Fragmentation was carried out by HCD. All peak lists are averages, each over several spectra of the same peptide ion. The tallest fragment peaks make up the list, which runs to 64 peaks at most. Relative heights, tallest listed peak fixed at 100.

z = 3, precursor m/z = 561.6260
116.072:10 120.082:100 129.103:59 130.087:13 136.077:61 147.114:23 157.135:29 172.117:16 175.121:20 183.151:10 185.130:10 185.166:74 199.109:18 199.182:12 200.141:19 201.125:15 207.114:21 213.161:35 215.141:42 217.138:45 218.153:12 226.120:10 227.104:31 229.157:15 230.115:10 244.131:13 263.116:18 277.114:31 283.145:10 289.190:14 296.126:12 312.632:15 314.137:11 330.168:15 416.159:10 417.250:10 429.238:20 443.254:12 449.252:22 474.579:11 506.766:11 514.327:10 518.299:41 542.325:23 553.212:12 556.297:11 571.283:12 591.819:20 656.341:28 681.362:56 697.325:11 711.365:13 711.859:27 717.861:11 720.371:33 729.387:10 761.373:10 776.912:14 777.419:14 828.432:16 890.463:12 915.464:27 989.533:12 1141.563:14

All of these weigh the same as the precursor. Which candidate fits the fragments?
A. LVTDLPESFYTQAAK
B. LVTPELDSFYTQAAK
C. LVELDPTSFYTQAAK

A; LVTDLPESFYTQAAK. Matched b and y ions stand at 13 for A, 9 for B and 9 for C.

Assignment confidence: very high
Matched peaks:
120.082 Imm-F
129.103 y1-H2O
130.087 y1-NH3
136.077 Imm-Y
147.114 y1
185.166 a2
199.109 int PE-CO
200.141 y2-H2O
201.125 y2-NH3
213.161 b2
218.153 y2
227.104 int PE
230.115 int TQ
289.190 y3
296.126 int PES-H2O
314.137 int PES
330.168 int TDL
417.250 y4
429.238 b4
514.327 a5
518.299 y5
542.325 b5
571.283 y10^2+
681.362 y6
828.432 y7
915.464 y8
1141.563 y10